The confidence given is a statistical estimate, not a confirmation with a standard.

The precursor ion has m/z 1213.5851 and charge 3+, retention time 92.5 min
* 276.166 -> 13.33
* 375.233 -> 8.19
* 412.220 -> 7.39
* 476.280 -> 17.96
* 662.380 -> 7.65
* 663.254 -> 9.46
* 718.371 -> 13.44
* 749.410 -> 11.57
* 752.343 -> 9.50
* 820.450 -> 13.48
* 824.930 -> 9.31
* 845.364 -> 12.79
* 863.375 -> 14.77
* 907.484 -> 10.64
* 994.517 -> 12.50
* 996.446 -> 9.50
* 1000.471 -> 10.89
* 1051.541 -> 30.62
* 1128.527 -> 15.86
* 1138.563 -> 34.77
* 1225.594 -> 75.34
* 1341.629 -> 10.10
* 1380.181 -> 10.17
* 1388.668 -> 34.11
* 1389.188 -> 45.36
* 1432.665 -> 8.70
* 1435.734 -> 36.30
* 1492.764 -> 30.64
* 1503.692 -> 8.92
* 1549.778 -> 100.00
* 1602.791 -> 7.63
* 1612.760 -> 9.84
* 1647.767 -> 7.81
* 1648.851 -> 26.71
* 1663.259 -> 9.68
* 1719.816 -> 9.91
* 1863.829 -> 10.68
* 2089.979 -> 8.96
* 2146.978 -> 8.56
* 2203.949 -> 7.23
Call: TVLCGTCGQPADKASASGSGAQVGGPISSGSSASSVTVTR (very high)
Modifications: none
Precursor error: +0.6 ppm
Matched intensity: 82%
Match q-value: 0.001
From protein: Prelamin-A/C (LMNA, P02545)
Matched peaks:
* 276.166 -> 13.33 y2
* 375.233 -> 8.19 y3
* 412.220 -> 7.39 int. PADK
* 476.280 -> 17.96 y4
* 662.380 -> 7.65 y6
* 663.254 -> 9.46 unknown
* 718.371 -> 13.44 y15++
* 749.410 -> 11.57 y7
* 752.343 -> 9.50 b16++
* 820.450 -> 13.48 y8
* 824.930 -> 9.31 y18++
* 845.364 -> 12.79 b9-H2O
* 863.375 -> 14.77 b9
* 907.484 -> 10.64 y9
* 994.517 -> 12.50 y10
* 996.446 -> 9.50 unknown
* 1000.471 -> 10.89 unknown
* 1051.541 -> 30.62 y11
* 1128.527 -> 15.86 unknown
* 1138.563 -> 34.77 y12
* 1225.594 -> 75.34 y13
* 1341.629 -> 10.10 unknown
* 1380.181 -> 10.17 y31-NH3++
* 1388.668 -> 34.11 y31++
* 1389.188 -> 45.36 unknown
* 1432.665 -> 8.70 b15
* 1435.734 -> 36.30 y15
* 1492.764 -> 30.64 y16
* 1503.692 -> 8.92 b16
* 1549.778 -> 100.00 y17
* 1602.791 -> 7.63 unknown
* 1612.760 -> 9.84 unknown
* 1647.767 -> 7.81 b18
* 1648.851 -> 26.71 y18
* 1663.259 -> 9.68 y37++
* 1719.816 -> 9.91 y38++
* 1863.829 -> 10.68 unknown
* 2089.979 -> 8.96 b23
* 2146.978 -> 8.56 b24
* 2203.949 -> 7.23 unknown

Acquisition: The study covers Homo sapiens and Mus musculus. Protease used: trypsin. For these measurements the instrument was Q Exactive.